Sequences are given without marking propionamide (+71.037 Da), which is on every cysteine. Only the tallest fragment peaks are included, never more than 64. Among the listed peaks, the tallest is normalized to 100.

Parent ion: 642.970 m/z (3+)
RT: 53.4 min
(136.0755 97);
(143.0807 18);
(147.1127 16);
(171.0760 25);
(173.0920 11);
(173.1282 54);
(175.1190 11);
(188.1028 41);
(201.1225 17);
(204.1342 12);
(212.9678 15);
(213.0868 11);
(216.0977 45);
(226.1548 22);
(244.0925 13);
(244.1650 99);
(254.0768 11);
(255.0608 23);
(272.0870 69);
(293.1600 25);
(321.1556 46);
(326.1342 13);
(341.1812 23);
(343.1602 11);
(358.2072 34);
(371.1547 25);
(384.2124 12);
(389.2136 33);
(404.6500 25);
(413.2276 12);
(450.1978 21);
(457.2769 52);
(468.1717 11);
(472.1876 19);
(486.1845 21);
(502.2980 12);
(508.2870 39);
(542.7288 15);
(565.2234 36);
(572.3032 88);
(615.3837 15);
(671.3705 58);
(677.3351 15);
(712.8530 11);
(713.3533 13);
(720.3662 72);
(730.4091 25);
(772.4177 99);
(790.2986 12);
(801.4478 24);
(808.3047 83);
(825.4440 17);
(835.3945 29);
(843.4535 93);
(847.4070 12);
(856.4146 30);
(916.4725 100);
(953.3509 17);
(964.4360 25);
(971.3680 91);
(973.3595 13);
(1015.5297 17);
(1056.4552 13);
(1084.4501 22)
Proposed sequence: NTGTEAPDYLATVDVNPK and a sodium ion in place of a proton (+21.982 Da), position not fixed by the fragments
Conf.: good
Protein: Methanethiol oxidase (SELENBP1, Q2KJ32)
Protein positions: 35-52
Protein's organism: Bos taurus
Measured neutral mass: 1925.888 Da
Fragment ions:
(136.0755 97) (Y immonium);
(143.0807 18) (?);
(147.1127 16) (y1);
(171.0760 25) (?);
(173.0920 11) (internal AT);
(173.1282 54) (internal TV-28);
(175.1190 11) (?);
(188.1028 41) (a2);
(201.1225 17) (internal TV);
(204.1342 12) (?);
(212.9678 15) (?);
(213.0868 11) (?);
(216.0977 45) (b2);
(226.1548 22) (y2-18);
(244.0925 13) (?);
(244.1650 99) (y2);
(254.0768 11) (?);
(255.0608 23) (?);
(272.0870 69) (?);
(293.1600 25) (?);
(321.1556 46) (?);
(326.1342 13) (?);
(341.1812 23) (y3-17);
(343.1602 11) (?);
(358.2072 34) (y3);
(371.1547 25) (?);
(384.2124 12) (?);
(389.2136 33) (?);
(404.6500 25) (?);
(413.2276 12) (y8-18(2+));
(450.1978 21) (?);
(457.2769 52) (y4);
(468.1717 11) (?);
(472.1876 19) (?);
(486.1845 21) (b5-17);
(502.2980 12) (?);
(508.2870 39) (?);
(542.7288 15) (?);
(565.2234 36) (?);
(572.3032 88) (y5);
(615.3837 15) (?);
(671.3705 58) (y6);
(677.3351 15) (y12(2+));
(712.8530 11) (y13(2+));
(713.3533 13) (y13(2+) iso1);
(720.3662 72) (?);
(730.4091 25) (?);
(772.4177 99) (y7);
(790.2986 12) (b8-18);
(801.4478 24) (?);
(808.3047 83) (b8);
(825.4440 17) (y8-18);
(835.3945 29) (?);
(843.4535 93) (y8);
(847.4070 12) (y16-18(2+));
(856.4146 30) (y16(2+));
(916.4725 100) (?);
(953.3509 17) (b9-18);
(964.4360 25) (?);
(971.3680 91) (b9);
(973.3595 13) (?);
(1015.5297 17) (?);
(1056.4552 13) (a10);
(1084.4501 22) (b10)

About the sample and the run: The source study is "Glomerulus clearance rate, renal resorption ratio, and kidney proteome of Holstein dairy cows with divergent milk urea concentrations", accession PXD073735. Taxon: Bos taurus. Sample conditions: strain: German Holstein; material: kidney cortex and medulla; medium: total mixed ration, 15% crude protein. Digested with trypsin. MS/MS acquired on Q Exactive HF.